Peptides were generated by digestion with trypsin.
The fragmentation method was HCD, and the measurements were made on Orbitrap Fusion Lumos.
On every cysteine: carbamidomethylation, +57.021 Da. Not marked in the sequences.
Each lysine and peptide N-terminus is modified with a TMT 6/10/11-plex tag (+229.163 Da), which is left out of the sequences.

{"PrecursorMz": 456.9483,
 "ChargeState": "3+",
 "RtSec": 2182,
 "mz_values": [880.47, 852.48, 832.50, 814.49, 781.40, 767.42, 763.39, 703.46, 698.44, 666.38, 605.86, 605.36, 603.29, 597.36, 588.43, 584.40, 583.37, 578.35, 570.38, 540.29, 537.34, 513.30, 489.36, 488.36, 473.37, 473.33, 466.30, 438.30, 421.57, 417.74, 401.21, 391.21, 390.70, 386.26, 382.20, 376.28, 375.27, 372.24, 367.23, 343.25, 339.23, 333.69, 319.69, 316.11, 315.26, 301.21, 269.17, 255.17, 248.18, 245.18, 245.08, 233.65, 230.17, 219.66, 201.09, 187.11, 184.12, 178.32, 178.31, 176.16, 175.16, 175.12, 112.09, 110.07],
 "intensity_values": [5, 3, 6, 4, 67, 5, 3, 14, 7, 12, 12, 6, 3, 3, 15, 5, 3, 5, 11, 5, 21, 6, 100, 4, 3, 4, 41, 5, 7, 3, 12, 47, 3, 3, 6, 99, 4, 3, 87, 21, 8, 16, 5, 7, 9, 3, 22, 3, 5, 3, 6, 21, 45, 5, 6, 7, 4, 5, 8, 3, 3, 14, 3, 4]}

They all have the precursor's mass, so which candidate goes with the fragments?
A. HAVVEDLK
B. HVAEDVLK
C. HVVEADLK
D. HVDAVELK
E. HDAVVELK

Chosen: B (HVAEDVLK). For the b and y ions, the match counts are 9 for A, 17 for B, 8 for C, 8 for D and 6 for E.

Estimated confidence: very high, 99%
Ions assigned:
376.28,y1+
489.36,y2+
245.18,y2++
588.43,y3+
703.46,y4+
832.50,y5+
367.23,b1+
184.12,b1++
466.30,b2+
233.65,b2++
537.34,b3+
269.17,b3++
666.38,b4+
333.69,b4++
781.40,b5+
391.21,b5++
880.47,b6+
814.49,y5-H2O+
763.39,b5-H2O+
382.20,b5-H2O++
339.23,a1+
438.30,a2+
852.48,a6+
201.09,internal AE
245.08,internal ED
316.11,internal AED
110.07,immonium H
230.17,whole tag